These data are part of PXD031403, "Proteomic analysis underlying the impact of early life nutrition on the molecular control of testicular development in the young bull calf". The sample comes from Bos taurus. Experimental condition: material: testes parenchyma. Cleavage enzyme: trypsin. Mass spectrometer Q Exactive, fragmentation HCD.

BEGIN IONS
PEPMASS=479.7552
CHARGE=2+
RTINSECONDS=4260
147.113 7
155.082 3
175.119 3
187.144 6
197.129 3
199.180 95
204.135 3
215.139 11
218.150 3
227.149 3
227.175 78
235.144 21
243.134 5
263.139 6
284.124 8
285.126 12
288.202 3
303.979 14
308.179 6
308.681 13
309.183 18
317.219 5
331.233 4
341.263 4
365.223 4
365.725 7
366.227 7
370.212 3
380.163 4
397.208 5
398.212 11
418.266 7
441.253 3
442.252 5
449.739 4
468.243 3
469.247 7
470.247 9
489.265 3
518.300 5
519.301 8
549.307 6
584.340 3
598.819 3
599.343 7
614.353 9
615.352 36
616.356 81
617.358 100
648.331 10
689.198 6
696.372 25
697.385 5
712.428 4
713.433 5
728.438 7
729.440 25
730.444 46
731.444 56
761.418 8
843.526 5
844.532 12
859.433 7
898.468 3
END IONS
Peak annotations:
| m/z | ion |
|---|---|
| 147.113 | y_1 +K |
| 204.135 | y_2 +G |
| 317.219 | y_3 +L |
| 418.266 | y_4 +T |
| 549.307 | y_5 +M |
| 696.372 | y_6 +F |
| 859.433 | y_7 +Y |
| 263.139 | b_2 +VY |
| 235.144 | a_2 |
Match: VYFMTLGK, probability 0.90
Modifications: none
Matched intensity: 10%
Bonds covered: 7 of 7
Measured neutral mass: 957.496 Da
Order not shown by the fragments: none